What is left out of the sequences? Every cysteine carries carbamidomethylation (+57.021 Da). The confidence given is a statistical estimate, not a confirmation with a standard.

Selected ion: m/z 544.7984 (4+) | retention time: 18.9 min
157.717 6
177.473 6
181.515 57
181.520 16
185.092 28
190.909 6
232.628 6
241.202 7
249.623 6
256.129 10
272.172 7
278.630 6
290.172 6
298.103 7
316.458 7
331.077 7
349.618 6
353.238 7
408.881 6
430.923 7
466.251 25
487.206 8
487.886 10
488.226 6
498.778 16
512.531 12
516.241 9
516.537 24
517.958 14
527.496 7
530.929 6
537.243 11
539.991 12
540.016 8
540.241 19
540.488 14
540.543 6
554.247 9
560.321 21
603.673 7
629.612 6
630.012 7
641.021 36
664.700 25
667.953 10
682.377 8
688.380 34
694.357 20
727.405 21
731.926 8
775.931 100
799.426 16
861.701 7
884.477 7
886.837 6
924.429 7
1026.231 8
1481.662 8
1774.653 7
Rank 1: (+42.01)-AAANQKPGPAGRPEPLIGHPR
Match probability: 99%
Precursor mass error: -0.7 ppm; Explained intensity: 50%; Backbone bonds with an ion: 11 of 20; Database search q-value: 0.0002; Protein: Sulfur stress regulator (Sac3, Q9ZSM9); Protein's organism: Chlamydomonas reinhardtii
Fragment assignments: 775.931 (y15^2); 641.021 (y18^3); 688.380 (y20^3); 185.092 (b2); 664.700 (y19^3); 466.251 (y4); 516.537 (y20^4); 727.405 (y14^2); 560.321 (y16^3); 694.357 (b14^2); 498.778 (y19^4); 799.426 (b16^2); 256.129 (b3); 884.477 (b18^2); 272.172 (y2); 540.543 (parent-17^4); 290.172 (y5^2)

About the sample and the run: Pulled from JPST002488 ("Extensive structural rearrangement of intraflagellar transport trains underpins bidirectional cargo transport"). Sample from Chlamydomonas reinhardtii. Cleaved with trypsin. Data acquired on Orbitrap Eclipse.